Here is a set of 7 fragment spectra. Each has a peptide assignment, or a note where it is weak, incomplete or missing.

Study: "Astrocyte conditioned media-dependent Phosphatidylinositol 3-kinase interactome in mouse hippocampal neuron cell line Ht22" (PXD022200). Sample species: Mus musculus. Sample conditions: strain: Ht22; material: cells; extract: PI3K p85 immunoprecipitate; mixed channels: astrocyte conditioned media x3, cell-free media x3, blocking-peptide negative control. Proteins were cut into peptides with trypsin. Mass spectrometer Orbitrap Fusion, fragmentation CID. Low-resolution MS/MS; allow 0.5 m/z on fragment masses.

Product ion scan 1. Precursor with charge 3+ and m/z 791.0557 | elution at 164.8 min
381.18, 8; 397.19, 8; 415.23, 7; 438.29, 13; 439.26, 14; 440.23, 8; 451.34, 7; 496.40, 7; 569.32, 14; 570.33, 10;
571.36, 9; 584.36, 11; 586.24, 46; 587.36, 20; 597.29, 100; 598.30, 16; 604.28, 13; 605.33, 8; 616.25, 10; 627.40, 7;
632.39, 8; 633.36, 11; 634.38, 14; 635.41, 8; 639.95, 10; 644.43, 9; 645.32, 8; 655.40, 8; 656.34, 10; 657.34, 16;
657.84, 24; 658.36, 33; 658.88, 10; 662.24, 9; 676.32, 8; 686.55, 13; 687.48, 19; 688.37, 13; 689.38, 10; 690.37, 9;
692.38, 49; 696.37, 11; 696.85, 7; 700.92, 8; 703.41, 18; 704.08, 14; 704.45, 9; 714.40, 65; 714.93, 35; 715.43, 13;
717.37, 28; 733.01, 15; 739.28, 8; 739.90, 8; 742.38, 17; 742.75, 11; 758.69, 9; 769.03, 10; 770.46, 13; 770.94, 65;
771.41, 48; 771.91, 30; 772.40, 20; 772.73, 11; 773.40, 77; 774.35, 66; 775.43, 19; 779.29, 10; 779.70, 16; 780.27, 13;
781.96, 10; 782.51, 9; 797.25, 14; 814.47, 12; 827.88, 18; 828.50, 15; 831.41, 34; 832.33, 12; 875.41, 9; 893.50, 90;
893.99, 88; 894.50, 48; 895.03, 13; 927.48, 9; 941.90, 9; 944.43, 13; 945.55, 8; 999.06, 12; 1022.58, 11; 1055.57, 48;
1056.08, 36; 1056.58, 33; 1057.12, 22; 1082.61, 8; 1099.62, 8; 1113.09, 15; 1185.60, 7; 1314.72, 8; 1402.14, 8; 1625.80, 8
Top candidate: (itraq8)-EQQNAFYEILNMPNLNE
Match confidence: 90%
Calculated monoisotopic mass: 2370.1469 Da | Intensity explained: 28%
Interpreted peaks: 569.32 y5-17, 586.24 y5, 587.36 y5 isotope, 657.84 b8^2+, 714.40 b9^2+, 717.37 y6, 770.94 b10^2+, 827.88 b11^2+, 831.41 y7, 832.33 y7 isotope, 875.41 b5, 893.50 b12^2+, 941.90 b13^2+, 944.43 y8, 945.55 y8 isotope, 999.06 b14^2+, 1022.58 b6, 1055.57 b15^2+, 1185.60 b7, 1314.72 b8

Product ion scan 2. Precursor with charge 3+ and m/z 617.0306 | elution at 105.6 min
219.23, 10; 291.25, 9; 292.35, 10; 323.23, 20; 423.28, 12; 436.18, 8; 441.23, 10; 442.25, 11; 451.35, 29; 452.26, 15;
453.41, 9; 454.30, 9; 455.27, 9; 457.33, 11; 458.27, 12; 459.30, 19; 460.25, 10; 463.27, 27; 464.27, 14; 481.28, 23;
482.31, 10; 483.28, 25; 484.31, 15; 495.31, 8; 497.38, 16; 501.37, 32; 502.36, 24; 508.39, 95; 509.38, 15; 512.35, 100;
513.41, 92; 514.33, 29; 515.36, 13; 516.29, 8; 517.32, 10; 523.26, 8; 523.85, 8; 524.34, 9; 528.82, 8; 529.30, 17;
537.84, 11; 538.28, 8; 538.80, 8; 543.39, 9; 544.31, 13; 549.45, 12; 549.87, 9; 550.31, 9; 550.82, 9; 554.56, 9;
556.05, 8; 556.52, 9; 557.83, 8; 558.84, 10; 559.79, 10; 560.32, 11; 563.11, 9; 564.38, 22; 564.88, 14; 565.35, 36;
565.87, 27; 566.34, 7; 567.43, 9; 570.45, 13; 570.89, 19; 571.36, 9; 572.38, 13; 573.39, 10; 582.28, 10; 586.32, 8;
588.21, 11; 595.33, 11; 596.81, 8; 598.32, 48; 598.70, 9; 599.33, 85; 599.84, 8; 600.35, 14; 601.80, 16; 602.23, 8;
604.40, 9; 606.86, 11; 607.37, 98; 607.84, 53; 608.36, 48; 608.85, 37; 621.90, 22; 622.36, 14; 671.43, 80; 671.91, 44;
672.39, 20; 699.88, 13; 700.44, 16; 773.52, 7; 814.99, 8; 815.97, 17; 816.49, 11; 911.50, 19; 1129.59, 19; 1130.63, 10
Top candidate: (itraq8)-AWGPGLEGGIVGK(itraq8)
Match confidence: 90%
Calculated monoisotopic mass: 1848.0719 Da | Intensity explained: 23%
Interpreted peaks: 451.35 y1, 508.39 y2, 509.38 y2 isotope, 544.31 b2-18, 565.35 b9^2+, 567.43 y9^2+, 607.37 y3, 621.90 b10^2+, 671.43 b11^2+, 699.88 b12^2+, 773.52 b5, 1129.59 b9, 1130.63 b9 isotope

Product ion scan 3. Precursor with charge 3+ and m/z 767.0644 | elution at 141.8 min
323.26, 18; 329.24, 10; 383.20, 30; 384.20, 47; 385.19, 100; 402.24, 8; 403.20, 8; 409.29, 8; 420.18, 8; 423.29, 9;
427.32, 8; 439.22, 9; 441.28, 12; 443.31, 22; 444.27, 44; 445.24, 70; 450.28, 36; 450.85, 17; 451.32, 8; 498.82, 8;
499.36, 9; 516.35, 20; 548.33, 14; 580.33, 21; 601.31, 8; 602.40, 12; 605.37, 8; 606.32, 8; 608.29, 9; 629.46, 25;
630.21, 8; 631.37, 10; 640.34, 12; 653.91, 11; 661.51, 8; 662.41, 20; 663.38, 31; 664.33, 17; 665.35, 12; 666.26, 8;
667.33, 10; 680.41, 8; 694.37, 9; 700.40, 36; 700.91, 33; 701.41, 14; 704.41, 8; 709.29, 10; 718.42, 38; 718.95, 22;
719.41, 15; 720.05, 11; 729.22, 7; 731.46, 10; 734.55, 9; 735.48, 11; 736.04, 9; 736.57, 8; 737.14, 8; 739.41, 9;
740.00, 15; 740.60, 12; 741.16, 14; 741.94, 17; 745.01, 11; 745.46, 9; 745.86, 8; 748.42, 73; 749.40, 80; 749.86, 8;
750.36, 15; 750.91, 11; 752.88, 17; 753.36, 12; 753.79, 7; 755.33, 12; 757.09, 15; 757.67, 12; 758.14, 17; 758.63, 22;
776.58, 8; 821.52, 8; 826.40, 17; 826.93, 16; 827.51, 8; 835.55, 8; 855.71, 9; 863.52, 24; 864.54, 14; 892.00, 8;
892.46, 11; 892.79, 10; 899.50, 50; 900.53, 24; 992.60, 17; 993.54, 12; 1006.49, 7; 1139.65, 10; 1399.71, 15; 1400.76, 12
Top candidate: (itraq8)-THNLEPYFESFINNLR as its M+1 isotope
Match confidence: 90%
Calculated monoisotopic mass: 2297.1747 Da | Intensity explained: 28%
Interpreted peaks: 329.24 b3^2+, 384.20 y3-18, 402.24 y3, 450.28 b5^2+, 498.82 b6^2+, 516.35 y4, 580.33 b7^2+, 629.46 y5, 640.34 b3-17, 653.91 b8^2+, 700.40 y11^2+, 718.42 b9^2+, 776.58 y6, 821.52 y13^2+, 835.55 b11^2+, 863.52 y7, 864.54 y7 isotope, 892.00 b12^2+, 899.50 b5, 900.53 b5 isotope, 992.60 y8, 993.54 y8 isotope, 1139.65 y9, 1399.71 y11, 1400.76 y11 isotope

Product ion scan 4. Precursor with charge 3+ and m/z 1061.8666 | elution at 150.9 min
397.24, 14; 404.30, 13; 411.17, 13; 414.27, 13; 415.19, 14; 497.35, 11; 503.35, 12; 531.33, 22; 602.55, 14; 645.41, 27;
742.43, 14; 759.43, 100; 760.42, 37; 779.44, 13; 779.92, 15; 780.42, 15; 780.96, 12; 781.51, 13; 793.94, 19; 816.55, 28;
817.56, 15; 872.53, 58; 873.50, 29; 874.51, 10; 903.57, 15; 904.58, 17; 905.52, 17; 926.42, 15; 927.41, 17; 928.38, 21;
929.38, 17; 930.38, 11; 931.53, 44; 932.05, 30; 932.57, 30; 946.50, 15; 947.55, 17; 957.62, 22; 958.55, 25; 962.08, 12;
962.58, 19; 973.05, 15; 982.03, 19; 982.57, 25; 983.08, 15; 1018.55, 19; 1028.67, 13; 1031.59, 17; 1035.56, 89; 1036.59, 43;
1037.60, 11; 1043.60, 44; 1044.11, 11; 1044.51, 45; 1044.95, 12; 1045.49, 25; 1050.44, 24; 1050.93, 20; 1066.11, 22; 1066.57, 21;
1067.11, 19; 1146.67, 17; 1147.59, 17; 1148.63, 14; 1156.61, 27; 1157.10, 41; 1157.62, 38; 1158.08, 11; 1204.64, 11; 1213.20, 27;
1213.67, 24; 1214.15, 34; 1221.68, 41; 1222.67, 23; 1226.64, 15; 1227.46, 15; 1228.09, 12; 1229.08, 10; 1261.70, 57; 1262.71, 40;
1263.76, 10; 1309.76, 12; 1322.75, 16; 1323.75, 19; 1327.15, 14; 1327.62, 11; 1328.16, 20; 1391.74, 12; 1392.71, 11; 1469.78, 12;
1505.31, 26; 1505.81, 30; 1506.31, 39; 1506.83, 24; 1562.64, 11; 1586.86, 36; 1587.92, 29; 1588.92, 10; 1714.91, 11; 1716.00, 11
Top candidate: (itraq8)-VVVDVSQDDPEVQFTWYINNEQVR
Match confidence: 99%
Calculated monoisotopic mass: 3182.5827 Da | Intensity explained: 49%
Interpreted peaks: 404.30 b1, 503.35 b2, 531.33 y4, 602.55 b3, 645.41 y5, 742.43 y6-17, 759.43 y6, 760.42 y6 isotope, 793.94 b12^2+, 816.55 b5, 817.56 b5 isotope, 872.53 y7, 873.50 y7 isotope, 903.57 b6, 931.53 b14^2+, 962.08 y15^2+, 973.05 b15-18^2+, 982.03 b15^2+, 1018.55 y8-17, 1031.59 b7, 1035.56 y8, 1036.59 y8 isotope, 1066.11 b16-18^2+, 1146.67 b8, 1147.59 b17-18^2+, 1156.61 b17^2+, 1213.20 b18^2+, 1221.68 y9, 1222.67 y9 isotope, 1261.70 b9, 1262.71 b9 isotope, 1322.75 y10, 1327.15 b20^2+, 1391.74 b21^2+, 1469.78 y11, 1505.31 b23^2+, 1586.86 b12, 1587.92 b12 isotope, 1714.91 b13, 1716.00 b13 isotope

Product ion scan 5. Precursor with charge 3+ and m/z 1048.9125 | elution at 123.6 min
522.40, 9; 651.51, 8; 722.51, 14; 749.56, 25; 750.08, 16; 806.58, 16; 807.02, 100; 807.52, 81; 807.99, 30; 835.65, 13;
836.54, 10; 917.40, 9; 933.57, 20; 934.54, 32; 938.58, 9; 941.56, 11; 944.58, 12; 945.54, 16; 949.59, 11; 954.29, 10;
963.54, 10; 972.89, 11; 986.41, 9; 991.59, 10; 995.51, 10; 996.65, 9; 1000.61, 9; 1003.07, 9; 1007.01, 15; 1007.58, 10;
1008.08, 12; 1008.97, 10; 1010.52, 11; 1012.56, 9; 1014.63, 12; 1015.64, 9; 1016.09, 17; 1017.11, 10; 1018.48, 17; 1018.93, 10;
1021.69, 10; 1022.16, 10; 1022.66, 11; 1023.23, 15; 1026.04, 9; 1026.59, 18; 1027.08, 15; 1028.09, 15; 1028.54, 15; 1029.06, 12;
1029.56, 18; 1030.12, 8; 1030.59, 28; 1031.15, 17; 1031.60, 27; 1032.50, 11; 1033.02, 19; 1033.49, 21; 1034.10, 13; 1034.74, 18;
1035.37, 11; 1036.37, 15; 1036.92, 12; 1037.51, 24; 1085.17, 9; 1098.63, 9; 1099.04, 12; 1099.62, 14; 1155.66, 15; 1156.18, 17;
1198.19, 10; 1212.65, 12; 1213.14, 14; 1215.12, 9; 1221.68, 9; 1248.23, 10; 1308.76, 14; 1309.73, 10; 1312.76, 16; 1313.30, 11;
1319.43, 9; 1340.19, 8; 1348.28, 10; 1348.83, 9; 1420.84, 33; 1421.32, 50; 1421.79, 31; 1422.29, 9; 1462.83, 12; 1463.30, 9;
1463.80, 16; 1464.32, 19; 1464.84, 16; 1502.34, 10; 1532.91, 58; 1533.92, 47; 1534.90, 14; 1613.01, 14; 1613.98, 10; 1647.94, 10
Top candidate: (itraq8)-GFIQSLK(itraq8)DDPSQSANLLAEAK(itraq8)
Match confidence: 99%
Calculated monoisotopic mass: 3143.7595 Da | Intensity explained: 23%
Interpreted peaks: 522.40 y2, 651.51 y3, 722.51 y4, 749.56 b8^2+, 807.02 b9^2+, 835.65 y5, 933.57 b6-17, 1099.04 b15^2+, 1155.66 b16^2+, 1198.19 y17^2+, 1348.83 y10, 1532.91 y12, 1533.92 y12 isotope, 1613.01 b9, 1613.98 b9 isotope, 1647.94 y13

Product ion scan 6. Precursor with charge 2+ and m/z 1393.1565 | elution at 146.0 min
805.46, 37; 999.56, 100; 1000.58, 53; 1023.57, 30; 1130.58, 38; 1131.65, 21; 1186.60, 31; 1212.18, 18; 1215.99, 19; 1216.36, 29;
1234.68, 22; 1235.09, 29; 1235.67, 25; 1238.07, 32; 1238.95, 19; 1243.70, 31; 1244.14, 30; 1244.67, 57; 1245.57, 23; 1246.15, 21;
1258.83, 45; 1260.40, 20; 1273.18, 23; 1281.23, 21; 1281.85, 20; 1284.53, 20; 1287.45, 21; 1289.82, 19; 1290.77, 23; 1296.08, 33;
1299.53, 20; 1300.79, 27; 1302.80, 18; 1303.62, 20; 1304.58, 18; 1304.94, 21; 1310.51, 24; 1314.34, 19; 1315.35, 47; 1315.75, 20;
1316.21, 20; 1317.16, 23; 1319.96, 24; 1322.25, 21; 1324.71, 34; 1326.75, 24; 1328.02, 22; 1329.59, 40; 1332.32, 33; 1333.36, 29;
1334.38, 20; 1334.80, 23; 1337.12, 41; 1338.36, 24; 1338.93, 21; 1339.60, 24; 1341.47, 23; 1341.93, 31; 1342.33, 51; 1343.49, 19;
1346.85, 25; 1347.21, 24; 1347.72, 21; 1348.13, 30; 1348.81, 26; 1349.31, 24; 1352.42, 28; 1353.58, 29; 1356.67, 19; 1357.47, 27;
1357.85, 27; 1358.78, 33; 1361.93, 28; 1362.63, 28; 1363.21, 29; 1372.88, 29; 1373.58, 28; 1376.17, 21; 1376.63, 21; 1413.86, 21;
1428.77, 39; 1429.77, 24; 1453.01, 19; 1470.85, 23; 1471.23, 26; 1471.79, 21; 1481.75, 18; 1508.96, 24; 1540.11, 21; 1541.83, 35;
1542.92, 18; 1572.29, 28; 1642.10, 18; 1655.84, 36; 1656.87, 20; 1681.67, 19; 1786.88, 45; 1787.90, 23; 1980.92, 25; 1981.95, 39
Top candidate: (itraq8)-EQQN(deam)AFYEILNMPNLNEEQR
Match confidence: 60%
Runners-up: (itraq8)-EQ(deam)QNAFYEILNMPNLNEEQR, 15%; (itraq8)-EQQ(deam)NAFYEILNMPNLNEEQR, 10%
These differ only in where the modification sits.
Interpreted peaks for the leading candidate: 805.46 b4, 999.56 y8, 1000.58 y8 isotope, 1023.57 b6, 1130.58 y9, 1131.65 y9 isotope, 1186.60 b7, 1244.67 y10, 1245.57 y10 isotope, 1315.75 b8, 1357.85 y11, 1428.77 b9, 1429.77 b9 isotope, 1470.85 y12, 1541.83 b10, 1542.92 b10 isotope, 1655.84 b11, 1656.87 b11 isotope, 1786.88 b12, 1787.90 b12 isotope, 1980.92 y16

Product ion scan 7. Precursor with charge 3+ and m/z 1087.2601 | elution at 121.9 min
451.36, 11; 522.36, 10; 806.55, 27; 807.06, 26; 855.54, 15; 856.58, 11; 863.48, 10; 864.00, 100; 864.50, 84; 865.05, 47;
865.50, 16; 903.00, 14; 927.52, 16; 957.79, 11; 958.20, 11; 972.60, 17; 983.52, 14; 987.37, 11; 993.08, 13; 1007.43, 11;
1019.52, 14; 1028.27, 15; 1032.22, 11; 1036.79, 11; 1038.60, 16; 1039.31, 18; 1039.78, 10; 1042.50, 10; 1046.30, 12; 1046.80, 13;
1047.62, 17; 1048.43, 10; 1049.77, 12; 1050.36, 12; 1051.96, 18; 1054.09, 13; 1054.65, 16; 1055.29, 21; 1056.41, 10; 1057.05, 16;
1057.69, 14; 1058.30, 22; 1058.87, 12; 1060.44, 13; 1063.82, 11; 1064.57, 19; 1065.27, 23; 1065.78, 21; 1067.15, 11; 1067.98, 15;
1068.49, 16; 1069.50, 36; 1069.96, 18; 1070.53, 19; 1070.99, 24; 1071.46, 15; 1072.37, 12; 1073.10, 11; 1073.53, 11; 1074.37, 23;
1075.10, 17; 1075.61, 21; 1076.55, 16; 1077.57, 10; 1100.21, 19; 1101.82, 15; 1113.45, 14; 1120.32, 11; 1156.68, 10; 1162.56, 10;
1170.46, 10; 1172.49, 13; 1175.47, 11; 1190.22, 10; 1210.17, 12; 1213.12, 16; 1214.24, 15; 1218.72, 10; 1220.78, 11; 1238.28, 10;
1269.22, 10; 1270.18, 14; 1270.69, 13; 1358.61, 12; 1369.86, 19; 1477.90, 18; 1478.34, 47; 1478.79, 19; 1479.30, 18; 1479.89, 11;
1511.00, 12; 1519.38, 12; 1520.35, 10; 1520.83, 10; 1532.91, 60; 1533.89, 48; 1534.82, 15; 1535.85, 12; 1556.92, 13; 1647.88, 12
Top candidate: (itraq8)-N(deam)GFIQSLK(itraq8)DDPSQSANLLAEAK(itraq8)
Match confidence: 55%
Runners-up: (itraq8)-NGFIQ(deam)SLK(itraq8)DDPSQSANLLAEAK(itraq8), 20%; (itraq8)-NGFIQSLK(itraq8)DDPSQ(deam)SANLLAEAK(itraq8), 15%; (itraq8)-NGFIQSLK(itraq8)DDPSQSANLLAEAK(itraq8) as its M+1 isotope, 5%
Interpreted peaks for the leading candidate: 451.36 y1, 522.36 y2, 807.06 b9^2+, 864.50 b10^2+, 1156.68 b16^2+, 1213.12 b17^2+, 1220.78 y9, 1369.86 b20^2+, 1532.91 y12, 1533.89 y12 isotope, 1647.88 y13